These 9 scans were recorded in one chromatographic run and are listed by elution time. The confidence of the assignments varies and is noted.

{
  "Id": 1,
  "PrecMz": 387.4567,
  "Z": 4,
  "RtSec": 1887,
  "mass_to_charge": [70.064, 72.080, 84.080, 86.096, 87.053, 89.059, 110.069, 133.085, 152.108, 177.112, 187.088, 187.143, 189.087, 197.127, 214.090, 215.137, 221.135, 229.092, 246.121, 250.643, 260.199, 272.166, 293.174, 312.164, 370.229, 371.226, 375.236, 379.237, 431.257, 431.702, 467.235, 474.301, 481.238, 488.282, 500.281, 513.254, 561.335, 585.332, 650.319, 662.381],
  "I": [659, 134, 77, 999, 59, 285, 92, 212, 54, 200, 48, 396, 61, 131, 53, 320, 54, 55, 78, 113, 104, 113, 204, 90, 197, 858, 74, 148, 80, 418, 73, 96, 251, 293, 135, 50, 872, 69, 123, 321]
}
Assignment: AGRPMHPDVPGGNLK via the M+1 peak 99%
Matched intensity: 44%
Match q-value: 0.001
Protein match: Small ribosomal subunit protein eS6 (rps6E, I3R5R7)
Residues whose order the peaks leave open: A1-M5, P7-D8, G12-N13
Peak annotations: imm P = 70.064; imm V = 72.080; imm K-NH3 = 84.080; imm L/I = 86.096; imm H = 110.069; internal VP = 197.127; internal GGN = 229.092; y2+ = 260.199; y6++ = 293.174; y4+ = 431.257; b8++ = 431.702; b14+++ = 467.235; b9++ = 481.238; y5+ = 488.282; b5+ = 513.254; y6+ = 585.332; b6+ = 650.319

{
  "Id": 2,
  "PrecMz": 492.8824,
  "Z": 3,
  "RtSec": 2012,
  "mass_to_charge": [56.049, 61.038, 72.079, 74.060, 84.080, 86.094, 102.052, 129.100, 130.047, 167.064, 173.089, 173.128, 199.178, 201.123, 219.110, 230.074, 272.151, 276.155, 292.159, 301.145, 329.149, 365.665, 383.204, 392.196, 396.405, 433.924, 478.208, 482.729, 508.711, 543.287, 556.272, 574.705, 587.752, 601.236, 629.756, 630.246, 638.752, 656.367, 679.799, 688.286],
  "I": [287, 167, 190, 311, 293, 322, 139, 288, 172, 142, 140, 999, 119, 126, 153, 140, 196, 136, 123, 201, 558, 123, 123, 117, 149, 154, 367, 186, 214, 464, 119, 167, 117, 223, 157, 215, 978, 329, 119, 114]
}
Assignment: no reliable match

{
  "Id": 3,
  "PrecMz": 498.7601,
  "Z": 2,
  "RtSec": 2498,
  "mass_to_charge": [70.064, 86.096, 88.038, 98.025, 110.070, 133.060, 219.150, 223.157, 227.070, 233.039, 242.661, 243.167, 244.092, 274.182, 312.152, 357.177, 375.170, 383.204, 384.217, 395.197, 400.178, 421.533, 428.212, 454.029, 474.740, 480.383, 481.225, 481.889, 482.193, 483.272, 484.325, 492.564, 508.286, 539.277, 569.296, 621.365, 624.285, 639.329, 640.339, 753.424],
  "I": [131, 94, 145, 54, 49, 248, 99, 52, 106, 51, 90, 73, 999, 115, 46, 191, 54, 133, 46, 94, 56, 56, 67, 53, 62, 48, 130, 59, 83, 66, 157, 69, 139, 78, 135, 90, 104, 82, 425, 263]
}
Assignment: DQLASVHIN 99%
Matched intensity: 54%
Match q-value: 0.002
Protein match: ABC transporter substrate-binding protein (dppA, I3R0P6)
Residues whose order the peaks leave open: D1-Q2, S5-V6, H7-I8
Peak annotations: imm L/I = 86.096; a1+ = 88.038; imm H = 110.070; y1+ = 133.060; b2+ = 244.092; b3+ = 357.177; y3+ = 383.204; b4+ = 428.212; y5+ = 569.296; y6+ = 640.339; y7+ = 753.424

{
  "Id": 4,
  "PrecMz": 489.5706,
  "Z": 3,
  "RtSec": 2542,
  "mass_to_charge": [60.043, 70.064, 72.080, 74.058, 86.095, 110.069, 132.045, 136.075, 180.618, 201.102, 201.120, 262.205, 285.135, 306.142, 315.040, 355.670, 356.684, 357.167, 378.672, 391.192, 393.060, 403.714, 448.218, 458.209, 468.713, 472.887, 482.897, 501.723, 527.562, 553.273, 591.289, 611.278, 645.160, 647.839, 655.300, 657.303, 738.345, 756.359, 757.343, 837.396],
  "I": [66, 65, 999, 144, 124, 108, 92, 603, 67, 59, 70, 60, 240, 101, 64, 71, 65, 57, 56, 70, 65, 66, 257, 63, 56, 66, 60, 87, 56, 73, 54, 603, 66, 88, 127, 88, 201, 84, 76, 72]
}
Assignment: FHPMAATVYGESR via the M+1 peak 99%
Matched intensity: 69%
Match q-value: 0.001
Protein match: 2-methylcitrate dehydratase (prpD, I3R9U2)
Residues whose order the peaks leave open: F1-H2, P3-A6, E11-R13
Peak annotations: imm S = 60.043; imm P = 70.064; imm V = 72.080; imm H = 110.069; imm Y = 136.075; b2+ = 285.135; y5++ = 306.142; y6++ = 355.670; b7++ = 378.672; y3+ = 391.192; y4+ = 448.218; y11++ = 591.289; y5+ = 611.278; b6+ = 655.300; b7-H2O+ = 738.345; b7+ = 756.359; b8-H2O+ = 837.396

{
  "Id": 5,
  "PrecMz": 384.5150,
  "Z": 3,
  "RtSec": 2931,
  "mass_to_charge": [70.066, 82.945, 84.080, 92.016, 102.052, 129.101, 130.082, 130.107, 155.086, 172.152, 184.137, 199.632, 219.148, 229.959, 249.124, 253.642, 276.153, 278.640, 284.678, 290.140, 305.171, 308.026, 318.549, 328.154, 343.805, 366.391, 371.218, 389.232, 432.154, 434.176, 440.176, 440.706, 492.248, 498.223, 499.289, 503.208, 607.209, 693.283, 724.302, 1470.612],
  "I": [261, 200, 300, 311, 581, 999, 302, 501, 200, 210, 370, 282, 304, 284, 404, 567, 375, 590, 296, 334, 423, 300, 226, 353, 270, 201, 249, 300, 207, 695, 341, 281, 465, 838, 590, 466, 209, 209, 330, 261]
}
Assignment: GVDAPGIDLEK with a calcium ion in place of two protons (+37.947 Da) (unlocalised) 90%
Protein match: A-type ATP synthase subunit A (atpA, I3R1D1)
Peak annotations: imm P = 70.066; imm K-NH3 = 84.080; a2+ = 129.101; y2+ = 276.153; y5++ = 328.154; y3+ = 389.232; y8++ = 440.706; y9++ = 498.223

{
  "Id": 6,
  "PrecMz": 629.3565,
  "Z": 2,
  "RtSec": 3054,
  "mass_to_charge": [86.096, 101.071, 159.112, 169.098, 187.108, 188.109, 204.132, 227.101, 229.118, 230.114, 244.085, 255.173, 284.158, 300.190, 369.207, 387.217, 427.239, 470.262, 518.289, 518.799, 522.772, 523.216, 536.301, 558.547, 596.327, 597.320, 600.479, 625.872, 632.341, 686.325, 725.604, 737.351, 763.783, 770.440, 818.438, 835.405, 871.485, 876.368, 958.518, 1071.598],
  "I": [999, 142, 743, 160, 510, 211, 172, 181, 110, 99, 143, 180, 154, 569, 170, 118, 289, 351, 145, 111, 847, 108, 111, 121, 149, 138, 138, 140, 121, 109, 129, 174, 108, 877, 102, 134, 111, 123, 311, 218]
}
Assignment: SVISTPAVEVAGK 80%
Peak annotations: imm L/I = 86.096; a2+ = 159.112; b2-H2O+ = 169.098; b2+ = 187.108; y2+ = 204.132; internal VE = 229.118; b3+ = 300.190; b4-H2O+ = 369.207; b4+ = 387.217; y9-H2O++ = 427.239; b5-H2O+ = 470.262; y11++ = 536.301; y8+ = 770.440; y9+ = 871.485; y10+ = 958.518; y11+ = 1071.598

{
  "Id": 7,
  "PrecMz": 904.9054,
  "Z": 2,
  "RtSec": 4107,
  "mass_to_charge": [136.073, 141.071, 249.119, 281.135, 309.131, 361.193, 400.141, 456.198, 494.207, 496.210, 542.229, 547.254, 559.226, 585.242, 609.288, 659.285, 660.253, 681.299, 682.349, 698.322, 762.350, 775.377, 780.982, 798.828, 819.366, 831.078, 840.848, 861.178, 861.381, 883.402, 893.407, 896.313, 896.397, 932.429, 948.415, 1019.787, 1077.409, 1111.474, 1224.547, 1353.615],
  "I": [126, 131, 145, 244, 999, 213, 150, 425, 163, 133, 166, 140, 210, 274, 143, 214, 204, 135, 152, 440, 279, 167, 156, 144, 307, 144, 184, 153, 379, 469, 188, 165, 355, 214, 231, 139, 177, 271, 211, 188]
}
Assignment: (+43.01)-GAHFELYADSQGEWR 85%
Matched intensity: 57%
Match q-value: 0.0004
Protein match: DUF1508 domain-containing protein (HFX_2916, I3R8M6)
Residues whose order the peaks leave open: G1-A2, S10-Q11, G12-E13, W14-R15
Peak annotations: imm Y = 136.073; a3+ = 281.135; b3+ = 309.131; y2+ = 361.193; b4+ = 456.198; y4+ = 547.254; b5+ = 585.242; b6+ = 698.322; y6+ = 762.350; y13++ = 819.366; b7+ = 861.381; p-NH3++ = 896.397; b8+ = 932.429; y8+ = 948.415; y9+ = 1111.474; y10+ = 1224.547; y11+ = 1353.615

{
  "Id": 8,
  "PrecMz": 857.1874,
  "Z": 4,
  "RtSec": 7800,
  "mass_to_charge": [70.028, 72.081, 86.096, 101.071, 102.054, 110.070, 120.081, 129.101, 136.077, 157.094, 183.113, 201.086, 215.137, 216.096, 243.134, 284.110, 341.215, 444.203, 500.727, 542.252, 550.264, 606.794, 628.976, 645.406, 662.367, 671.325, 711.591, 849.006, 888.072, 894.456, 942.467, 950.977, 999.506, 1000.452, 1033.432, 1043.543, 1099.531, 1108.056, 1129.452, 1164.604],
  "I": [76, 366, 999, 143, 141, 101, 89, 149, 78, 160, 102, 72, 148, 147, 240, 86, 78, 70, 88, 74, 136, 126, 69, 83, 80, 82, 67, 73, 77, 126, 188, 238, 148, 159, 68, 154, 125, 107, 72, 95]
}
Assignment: no reliable match

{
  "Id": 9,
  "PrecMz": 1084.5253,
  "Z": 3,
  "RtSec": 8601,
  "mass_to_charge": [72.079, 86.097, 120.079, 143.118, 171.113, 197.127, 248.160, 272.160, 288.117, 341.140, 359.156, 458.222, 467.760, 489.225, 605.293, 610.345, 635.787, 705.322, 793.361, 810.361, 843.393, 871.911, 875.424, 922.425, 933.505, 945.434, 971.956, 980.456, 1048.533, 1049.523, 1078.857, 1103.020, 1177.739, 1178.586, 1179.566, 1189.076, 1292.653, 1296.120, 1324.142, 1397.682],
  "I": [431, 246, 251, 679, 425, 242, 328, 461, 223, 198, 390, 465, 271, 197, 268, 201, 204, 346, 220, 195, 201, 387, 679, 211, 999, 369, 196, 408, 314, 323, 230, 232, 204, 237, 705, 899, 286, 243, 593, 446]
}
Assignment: AVTDAFGNVPSEFLDVGFALMDPVENFVTK with a sodium ion in place of a proton (+21.982 Da); the site is not settled 40%
Peak annotations: imm V = 72.079; imm L/I = 86.097; imm F = 120.079; a2+ = 143.118; b2+ = 171.113; internal VP = 197.127; y2+ = 248.160; b3+ = 272.160; internal TDA = 288.117; b5+ = 458.222; b6+ = 605.293; b9+ = 875.424; y8+ = 933.505; y9+ = 1048.533; p-NH3+++ = 1078.857; y10+ = 1179.566; y21++ = 1189.076; y11+ = 1292.653; y24++ = 1324.142; y25++ = 1397.682

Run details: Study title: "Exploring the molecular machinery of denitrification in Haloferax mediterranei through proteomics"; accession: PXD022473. Taxonomy: Haloferax mediterranei ATCC 33500. Sample details: strain: R-4 (ATCC 33500); material: membrane fraction (detergent micelles); genotype: wild type; treatment: anaerobic with 50 mM nitrate (denitrifying); time: 6 days anaerobic incubation; medium: 20% salt water with 0.5% yeast extract; extract: Triton X-100 solubilised membrane proteins; method: reversed-phase peptide LC, positive ESI QTOF, Auto MS/MS. The digestion used trypsin. How were the ions fragmented? By CID.